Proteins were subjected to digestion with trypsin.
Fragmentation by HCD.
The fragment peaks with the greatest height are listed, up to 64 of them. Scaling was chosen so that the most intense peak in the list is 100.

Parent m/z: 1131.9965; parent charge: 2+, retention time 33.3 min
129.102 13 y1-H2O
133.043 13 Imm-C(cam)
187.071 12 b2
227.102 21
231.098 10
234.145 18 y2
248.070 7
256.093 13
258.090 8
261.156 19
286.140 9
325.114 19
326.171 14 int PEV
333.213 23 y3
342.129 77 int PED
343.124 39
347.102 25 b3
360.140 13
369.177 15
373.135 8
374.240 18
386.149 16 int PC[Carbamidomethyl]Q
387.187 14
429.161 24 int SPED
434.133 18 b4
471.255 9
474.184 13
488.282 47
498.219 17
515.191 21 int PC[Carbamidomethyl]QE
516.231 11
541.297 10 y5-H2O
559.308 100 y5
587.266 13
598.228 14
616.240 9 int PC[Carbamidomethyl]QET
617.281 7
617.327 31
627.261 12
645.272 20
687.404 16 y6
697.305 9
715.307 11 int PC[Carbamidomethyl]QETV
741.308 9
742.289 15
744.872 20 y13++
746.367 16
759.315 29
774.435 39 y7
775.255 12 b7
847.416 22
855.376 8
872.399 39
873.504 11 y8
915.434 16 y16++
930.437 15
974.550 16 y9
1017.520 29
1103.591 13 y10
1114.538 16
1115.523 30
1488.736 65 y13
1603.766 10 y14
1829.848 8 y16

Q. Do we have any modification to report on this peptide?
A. Yes. To report: deamidation on N2, carbamidomethylation on C3 and carbamidomethylation on C9.

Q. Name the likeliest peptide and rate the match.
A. AN[Deamidated]C[Carbamidomethyl]SPEDPC[Carbamidomethyl]QETVSKPEVSK [near certain]

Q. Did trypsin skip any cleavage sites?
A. None were missed.

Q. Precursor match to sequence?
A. The expected m/z is 1131.9963, making the error +0.2 ppm.

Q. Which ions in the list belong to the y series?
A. y2, y3, y5, y6, y7, y8, y9, y10, y13, y14 and y16.